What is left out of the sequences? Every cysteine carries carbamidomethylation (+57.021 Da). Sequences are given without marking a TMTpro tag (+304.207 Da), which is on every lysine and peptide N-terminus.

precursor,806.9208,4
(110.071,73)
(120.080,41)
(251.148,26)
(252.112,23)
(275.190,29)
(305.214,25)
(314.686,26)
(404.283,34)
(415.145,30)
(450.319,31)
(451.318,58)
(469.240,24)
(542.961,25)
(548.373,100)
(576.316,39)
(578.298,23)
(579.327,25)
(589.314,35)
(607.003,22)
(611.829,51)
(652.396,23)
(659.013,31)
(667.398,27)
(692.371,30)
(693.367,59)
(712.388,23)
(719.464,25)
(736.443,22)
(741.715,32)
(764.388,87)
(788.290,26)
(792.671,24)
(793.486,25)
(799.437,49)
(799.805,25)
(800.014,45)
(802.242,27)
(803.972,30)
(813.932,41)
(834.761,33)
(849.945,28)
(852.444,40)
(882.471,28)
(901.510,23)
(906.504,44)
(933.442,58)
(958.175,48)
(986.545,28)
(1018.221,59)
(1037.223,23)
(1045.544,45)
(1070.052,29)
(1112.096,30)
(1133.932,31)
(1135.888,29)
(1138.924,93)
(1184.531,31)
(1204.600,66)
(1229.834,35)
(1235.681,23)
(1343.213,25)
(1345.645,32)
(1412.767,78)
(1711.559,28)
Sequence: VFTFTHNPHQLHVFETCYNPK (90%)
Mods: only the fixed ones | Calculated monoisotopic mass: 3223.6523 Da | Explained intensity: 29% | Bond coverage: 9 of 20 | Observed mass: 3223.654 Da | Residues whose order the peaks leave open: F2-T3, F4-N7, P8-H9, Q10-L11, V13-E15, T16-N19
Explained peaks: y2 548.373, imm(H) 110.071, y17-18^2+ 1204.600, b9^2+ 693.367, y1 451.318, b11^2+ 813.932, imm(F) 120.080, b7^2+ 576.316, b1 404.283, y8-17 1345.645, b15^2+ 1070.052, b12^2+ 882.471, b11^3+ 542.961, intact tag 305.214, b3 652.396, int(PHQLHV) 712.388

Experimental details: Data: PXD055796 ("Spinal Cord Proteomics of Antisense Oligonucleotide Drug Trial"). The biological material was derived from Homo sapiens. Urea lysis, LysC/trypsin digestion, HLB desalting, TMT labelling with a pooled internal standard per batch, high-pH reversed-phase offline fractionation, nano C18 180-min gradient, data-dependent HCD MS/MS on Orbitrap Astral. Experimental condition: run type: fraction series; material: spinal cord tissue; extract: high-pH reversed-phase peptide fraction; fraction: 28. Proteins were cut into peptides with trypsin. Precursors were fragmented using HCD; instrument: Orbitrap Astral.